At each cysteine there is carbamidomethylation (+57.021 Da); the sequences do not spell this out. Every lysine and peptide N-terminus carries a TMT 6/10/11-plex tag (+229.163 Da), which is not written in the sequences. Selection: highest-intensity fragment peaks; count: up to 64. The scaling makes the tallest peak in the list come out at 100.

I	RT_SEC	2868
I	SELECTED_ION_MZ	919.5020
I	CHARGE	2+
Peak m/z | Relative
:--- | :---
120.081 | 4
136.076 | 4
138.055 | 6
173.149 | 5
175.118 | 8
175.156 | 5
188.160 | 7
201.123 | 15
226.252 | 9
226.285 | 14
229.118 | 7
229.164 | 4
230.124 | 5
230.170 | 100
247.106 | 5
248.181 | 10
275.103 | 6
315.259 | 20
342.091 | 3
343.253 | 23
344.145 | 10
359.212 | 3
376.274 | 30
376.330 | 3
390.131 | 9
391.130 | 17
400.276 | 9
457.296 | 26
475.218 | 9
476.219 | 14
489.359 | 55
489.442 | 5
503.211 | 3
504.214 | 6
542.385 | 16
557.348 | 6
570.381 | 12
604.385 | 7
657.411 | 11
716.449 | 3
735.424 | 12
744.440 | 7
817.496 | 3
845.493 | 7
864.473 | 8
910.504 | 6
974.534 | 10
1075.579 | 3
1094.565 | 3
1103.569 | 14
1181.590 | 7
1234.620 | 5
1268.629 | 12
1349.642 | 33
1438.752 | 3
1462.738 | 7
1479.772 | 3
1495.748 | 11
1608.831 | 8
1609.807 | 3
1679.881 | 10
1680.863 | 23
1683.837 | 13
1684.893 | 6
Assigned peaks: 376.274 -> y1 +K, 489.359 -> y2 +L, 604.385 -> y3 +D, 735.424 -> y4 +M, 864.473 -> y5 +E, 1094.565 -> y7 +TE, 1181.590 -> y8 +S, 1268.629 -> y9 +S, 1495.748 -> y12 +GGI, 343.253 -> b1 +L, 400.276 -> b2 +G, 457.296 -> b3 +G, 570.381 -> b4 +I, 657.411 -> b5 +S, 744.440 -> b6 +S, 845.493 -> b7 +T, 974.534 -> b8 +E, 1103.569 -> b9 +E, 1234.620 -> b10 +M, 1349.642 -> b11 +D, 1462.738 -> b12 +L, 315.259 -> a1, 542.385 -> a4, 716.449 -> a6, 817.496 -> a7, 1075.579 -> a9, 910.504 -> prec-H2O(2+), 201.123 -> int(IS), 229.118 -> int(DL), 390.131 -> int(EEM), 230.170 -> tag ion
Putative IDs: {"LGGISSTEEMDLK": "firm"}
Mods: only the fixed ones; Calculated monoisotopic mass: 1836.9909 Da; Bond coverage: 12 of 12; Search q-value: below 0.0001; Protein: E3 ubiquitin-protein ligase BRE1B (RNF40, O75150); Position in protein: 38-50

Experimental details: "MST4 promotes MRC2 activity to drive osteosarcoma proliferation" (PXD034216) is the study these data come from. The sample was obtained from Homo sapiens. The sample: strain: SaOS-2; material: osteosarcoma cells; tmt mix: MST4 overexpression and empty vector control, three replicates each. Enzyme: trypsin. Run on Orbitrap Fusion, fragmented with HCD.